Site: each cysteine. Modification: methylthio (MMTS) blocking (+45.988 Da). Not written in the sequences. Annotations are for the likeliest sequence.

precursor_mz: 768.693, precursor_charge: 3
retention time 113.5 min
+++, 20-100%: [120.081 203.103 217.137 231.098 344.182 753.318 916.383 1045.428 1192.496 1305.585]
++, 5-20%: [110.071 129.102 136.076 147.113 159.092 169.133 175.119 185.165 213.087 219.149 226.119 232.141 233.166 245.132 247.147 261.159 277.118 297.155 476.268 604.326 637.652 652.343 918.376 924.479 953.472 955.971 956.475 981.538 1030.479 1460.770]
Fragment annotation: 217.137 (a2); 136.076 (immonium Y); 245.132 (b2); 956.475 (y16++ 13C); 1030.479 (y17++); 955.971 (y16++); 637.652 (y16+++); 953.472 (y8)
Best candidate: LMCPQEIVDYIADKKDVYD (60%) / none of these (40%)

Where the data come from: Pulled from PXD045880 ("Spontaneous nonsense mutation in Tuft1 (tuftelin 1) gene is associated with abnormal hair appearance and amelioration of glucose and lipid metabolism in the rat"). Source species: Rattus norvegicus. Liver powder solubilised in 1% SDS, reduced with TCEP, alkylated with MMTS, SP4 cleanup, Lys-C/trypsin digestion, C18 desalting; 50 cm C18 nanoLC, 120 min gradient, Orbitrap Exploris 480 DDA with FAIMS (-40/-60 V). Conditions of this sample: strain: BXH6 recombinant inbred; material: liver; genotype: wild type. Protease for the digest: trypsin. Instrument: Orbitrap Exploris 480, HCD.